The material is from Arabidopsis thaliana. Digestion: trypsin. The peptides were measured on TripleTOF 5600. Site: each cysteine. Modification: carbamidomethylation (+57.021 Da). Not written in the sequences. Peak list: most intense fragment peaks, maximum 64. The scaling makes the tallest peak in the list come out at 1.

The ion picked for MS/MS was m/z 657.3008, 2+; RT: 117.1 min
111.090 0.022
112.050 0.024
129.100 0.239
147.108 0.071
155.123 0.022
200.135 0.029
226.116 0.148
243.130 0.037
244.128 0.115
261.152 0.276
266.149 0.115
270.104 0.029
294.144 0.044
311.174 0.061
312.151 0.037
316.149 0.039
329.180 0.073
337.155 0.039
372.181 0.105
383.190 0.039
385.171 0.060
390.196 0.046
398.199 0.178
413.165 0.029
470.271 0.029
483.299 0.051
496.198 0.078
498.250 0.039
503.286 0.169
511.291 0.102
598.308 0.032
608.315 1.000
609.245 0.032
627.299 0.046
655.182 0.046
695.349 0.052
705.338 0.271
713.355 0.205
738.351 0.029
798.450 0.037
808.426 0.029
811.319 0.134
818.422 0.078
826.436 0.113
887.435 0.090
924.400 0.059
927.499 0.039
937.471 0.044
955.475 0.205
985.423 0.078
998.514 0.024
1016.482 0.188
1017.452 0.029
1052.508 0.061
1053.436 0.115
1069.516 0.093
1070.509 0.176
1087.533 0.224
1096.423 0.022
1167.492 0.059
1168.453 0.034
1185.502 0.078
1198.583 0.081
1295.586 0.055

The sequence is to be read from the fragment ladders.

Converting the precursor at m/z 657.3008 (2+) to neutral mass gives 1312.587 Da.

The y ladder begins at 19.018 (water plus a proton) and is read from the C-terminus:
y2 261.152: +242.134 = a gap (could be E + L/I, or K + N, in either order)
y3 390.196: +129.044 = E
y4 503.286: +113.090 = L/I
y6 705.338: +202.052 = a gap (could be D + S, in either order)
y7 818.422: +113.084 = L/I
y8 985.423: +167.001 = S(+79.97)
y10 1185.502: +200.079 = a gap (could be A + E, in either order)
Last y ion to MH+: 128.09 = K

In the b series, reading runs from the N-terminus and begins at a proton (1.007):
b2 200.135: +199.128 = a gap (could be A + K, in either order)
b3 329.180: +129.045 = E
b ion 811.319: +482.139 = an open gap
b ion 924.400: +113.081 = L/I
b ion 1053.436: +129.036 = E
b ion 1167.492: +114.056 = N
Difference between MH+ less water and the last b ion: 128.09 = K

The complement of y 1185.502 lies 71.04 from b 200.135: A

Sequence with mass gaps: KAES(ph)L[202.052]LENK. I and L are not distinguished.

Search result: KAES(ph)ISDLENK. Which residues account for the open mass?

- SD: calculated 202.059, observed 202.052
Its calculated mass is 1312.591 Da, and the precursor gives 1312.587.

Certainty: confident
Annotated peaks: 261.152: y2 | 390.196: y3 | 503.286: y4 | 705.338: y6 | 818.422: y7 | 985.423: y8 | 1185.502: y10 | 200.135: b2 | 329.180: b3 | 811.319: b7 | 924.400: b8 | 1053.436: b9 | 1167.492: b10 | 244.128: y2-NH3 | 372.181: y3-H2O | 887.435: y8-H3PO4 | 1016.482: y9-H3PO4 | 1087.533: y10-H3PO4 | 1168.453: y10-NH3 | 311.174: b3-H2O | 312.151: b3-NH3 | 398.199: b4-H3PO4 | 511.291: b5-H3PO4 | 598.308: b6-H3PO4 | 713.355: b7-H3PO4 | 826.436: b8-H3PO4 | 955.475: b9-H3PO4 | 1069.516: b10-H3PO4 | 608.315: precursor-H3PO4(2+) | 316.149: int. ISD